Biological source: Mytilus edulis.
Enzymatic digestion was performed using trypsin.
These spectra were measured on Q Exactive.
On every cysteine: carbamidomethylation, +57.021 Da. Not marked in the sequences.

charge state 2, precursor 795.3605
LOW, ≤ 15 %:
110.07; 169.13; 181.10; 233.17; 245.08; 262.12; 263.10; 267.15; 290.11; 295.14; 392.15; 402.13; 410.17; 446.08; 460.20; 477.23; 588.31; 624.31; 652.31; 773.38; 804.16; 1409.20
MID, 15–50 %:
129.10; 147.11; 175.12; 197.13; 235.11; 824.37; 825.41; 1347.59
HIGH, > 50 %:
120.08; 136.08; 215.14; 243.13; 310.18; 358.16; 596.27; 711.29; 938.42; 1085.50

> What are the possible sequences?
LEDFFNLDGNDYK (99%)

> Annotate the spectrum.
y1 147.11; y2 310.18; y5 596.27; y6 711.29; y7 824.37; y8 938.42; y9 1085.50; y11 1347.59; b2 243.13; b3 358.16; b5 652.31; y1-H2O 129.10; a2 215.14; a5 624.31; int(DF-CO) 235.11; int(ED) 245.08; int(FN) 262.12; int(DF) 263.10; int(FF-CO) 267.15; int(FF) 295.14; int(DGND) 402.13; int(DFF) 410.17; imm(F) 120.08; imm(Y) 136.08

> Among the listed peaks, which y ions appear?
y1, y2, y5, y6, y7, y8, y9 and y11.

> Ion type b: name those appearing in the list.
b2, b3 and b5.

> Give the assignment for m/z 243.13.
The m/z 243.13 peak is b2, meaning the first 2 residues (LE), charge 1+.

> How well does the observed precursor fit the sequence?
Using the theoretical m/z of 795.3596, one obtains an error of +1.2 ppm.